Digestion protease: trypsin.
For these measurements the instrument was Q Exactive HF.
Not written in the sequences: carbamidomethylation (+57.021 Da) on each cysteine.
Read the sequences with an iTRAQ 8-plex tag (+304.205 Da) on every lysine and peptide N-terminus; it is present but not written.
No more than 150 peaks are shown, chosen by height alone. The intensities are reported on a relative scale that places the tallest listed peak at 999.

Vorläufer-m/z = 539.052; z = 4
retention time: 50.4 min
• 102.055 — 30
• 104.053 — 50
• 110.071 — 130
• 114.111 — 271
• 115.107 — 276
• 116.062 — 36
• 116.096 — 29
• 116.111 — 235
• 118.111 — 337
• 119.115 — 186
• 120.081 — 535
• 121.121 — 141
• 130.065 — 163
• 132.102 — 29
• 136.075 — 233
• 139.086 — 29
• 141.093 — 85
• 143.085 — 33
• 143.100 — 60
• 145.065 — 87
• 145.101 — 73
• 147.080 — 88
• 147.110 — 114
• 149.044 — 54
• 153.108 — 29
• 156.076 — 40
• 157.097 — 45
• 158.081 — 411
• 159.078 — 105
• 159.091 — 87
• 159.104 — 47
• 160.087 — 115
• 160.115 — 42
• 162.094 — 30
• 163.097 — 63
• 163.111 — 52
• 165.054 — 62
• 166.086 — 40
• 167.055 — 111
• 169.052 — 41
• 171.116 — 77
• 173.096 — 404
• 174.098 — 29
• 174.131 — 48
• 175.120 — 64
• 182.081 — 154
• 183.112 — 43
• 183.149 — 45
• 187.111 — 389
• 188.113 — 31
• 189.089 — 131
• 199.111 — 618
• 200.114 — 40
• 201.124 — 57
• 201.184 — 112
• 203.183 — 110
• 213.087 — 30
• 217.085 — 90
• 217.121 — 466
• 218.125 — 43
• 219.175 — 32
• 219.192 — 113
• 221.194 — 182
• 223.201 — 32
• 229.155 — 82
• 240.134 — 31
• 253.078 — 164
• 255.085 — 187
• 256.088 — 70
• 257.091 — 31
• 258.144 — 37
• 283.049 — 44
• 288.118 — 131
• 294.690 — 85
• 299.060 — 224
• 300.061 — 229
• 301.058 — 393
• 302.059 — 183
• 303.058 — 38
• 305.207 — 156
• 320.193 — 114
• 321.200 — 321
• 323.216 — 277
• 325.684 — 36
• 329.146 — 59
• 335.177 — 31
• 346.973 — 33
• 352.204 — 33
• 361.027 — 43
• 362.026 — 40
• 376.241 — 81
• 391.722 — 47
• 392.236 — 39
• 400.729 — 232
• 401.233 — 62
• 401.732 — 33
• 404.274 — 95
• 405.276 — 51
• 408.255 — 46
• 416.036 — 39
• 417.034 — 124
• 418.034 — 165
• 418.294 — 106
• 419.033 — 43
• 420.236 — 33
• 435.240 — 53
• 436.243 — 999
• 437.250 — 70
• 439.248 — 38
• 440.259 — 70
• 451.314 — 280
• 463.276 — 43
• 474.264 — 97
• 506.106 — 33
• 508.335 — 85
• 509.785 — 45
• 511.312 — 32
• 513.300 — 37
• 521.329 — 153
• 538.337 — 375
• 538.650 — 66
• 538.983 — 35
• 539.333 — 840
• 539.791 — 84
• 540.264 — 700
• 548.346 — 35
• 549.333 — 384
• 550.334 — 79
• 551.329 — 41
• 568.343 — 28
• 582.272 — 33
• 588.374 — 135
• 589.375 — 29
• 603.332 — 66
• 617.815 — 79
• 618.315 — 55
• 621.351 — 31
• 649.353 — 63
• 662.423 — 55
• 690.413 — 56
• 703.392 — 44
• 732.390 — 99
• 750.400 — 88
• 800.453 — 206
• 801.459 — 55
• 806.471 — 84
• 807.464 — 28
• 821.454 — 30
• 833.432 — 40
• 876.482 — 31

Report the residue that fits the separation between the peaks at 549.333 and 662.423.
The gap is 113.090, which matches leucine or isoleucine (L/I), residue mass 113.084.

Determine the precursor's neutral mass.
With 1.00728 as the proton mass, (m/z − 1.00728) × 4 = 2152.179 Da.

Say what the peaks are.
{"102.06": "imm E", "104.05": "imm M", "110.07": "imm H", "114.11": "tag reporter", "115.11": "tag reporter", "116.11": "tag reporter", "118.11": "tag reporter", "119.12": "tag reporter", "121.12": "tag reporter", "294.69": "y2²⁺", "352.20": "y3²⁺", "391.72": "y4-H2O²⁺", "400.73": "y4²⁺", "401.23": "y4²⁺ iso1", "401.73": "y4²⁺ iso2", "408.26": "a1", "451.31": "y1", "474.26": "y5²⁺", "509.79": "y6²⁺", "549.33": "b2", "550.33": "b2 iso1", "588.37": "y2", "589.38": "y2 iso1", "617.82": "y8²⁺", "618.32": "y8²⁺ iso1", "662.42": "b3", "703.39": "y3", "800.45": "y4", "801.46": "y4 iso1", "806.47": "b5"}

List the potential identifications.
MLISGLSEAFPDHK, 99%

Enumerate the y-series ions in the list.
y1, y2, y3, y4, y5, y6 and y8.

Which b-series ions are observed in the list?
b2, b3 and b5.

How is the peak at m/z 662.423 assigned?
At m/z 662.423 the ion is b3, which denotes the first 3 residues (MLI), charge 1+.